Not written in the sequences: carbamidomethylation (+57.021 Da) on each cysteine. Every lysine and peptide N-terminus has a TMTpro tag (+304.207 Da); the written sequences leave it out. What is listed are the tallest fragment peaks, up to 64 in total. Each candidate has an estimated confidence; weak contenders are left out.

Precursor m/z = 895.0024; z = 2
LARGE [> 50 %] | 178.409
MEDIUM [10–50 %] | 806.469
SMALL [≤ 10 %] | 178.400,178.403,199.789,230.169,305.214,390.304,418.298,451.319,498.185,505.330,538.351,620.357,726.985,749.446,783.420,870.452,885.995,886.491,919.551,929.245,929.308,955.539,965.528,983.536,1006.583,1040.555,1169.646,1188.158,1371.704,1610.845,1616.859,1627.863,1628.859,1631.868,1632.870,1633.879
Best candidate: LSDYSIGPNSK, 99%
PTMs: only the fixed ones | Elemental formula: C67[13C]14H131N15[15N]4O25 | Theoretical neutral mass: 1787.9915 Da | Bond coverage: 9 of 10 | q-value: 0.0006 | Source protein: Ubiquitin-like protein 4A (UBL4A, P11441) | Position in protein: 56-66 | Measured neutral mass: 1787.990 Da | Residues the ladder does not order: P8-N9
Fragment ions:
305.214,whole tag
390.304,a1+
418.298,b1+
451.319,y1+
505.330,b2+
538.351,y2+
620.357,b3+
749.446,y4+
783.420,b4+
806.469,y5+
870.452,b5+
885.995,precursor-H2O++
886.491,precursor-NH3++
919.551,y6+
955.539,a6+
965.528,b6-H2O+
983.536,b6+
1006.583,y7+
1040.555,b7+
1169.646,y8+
1371.704,y10+

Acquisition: The sample comes from Homo sapiens. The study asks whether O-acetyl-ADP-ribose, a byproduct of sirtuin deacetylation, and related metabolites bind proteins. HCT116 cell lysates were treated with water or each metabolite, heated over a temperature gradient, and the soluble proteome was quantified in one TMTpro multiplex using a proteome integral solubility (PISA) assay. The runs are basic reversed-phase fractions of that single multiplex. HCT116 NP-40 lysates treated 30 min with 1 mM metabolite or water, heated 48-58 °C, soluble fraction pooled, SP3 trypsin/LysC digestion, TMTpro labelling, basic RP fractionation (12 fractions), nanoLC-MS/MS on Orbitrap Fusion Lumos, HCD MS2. Experimental condition: strain: HCT116; material: cell lysate; extract: soluble fraction after 48-58 °C heat gradient; multiplexed treatments: water control, O-acetyl-ADP-ribose, ADP-ribose, nicotinamide, NAD, AMP (1 mM each). Proteolysis was carried out with trypsin. Fragmentation was carried out by HCD, with Orbitrap Fusion Lumos as the instrument.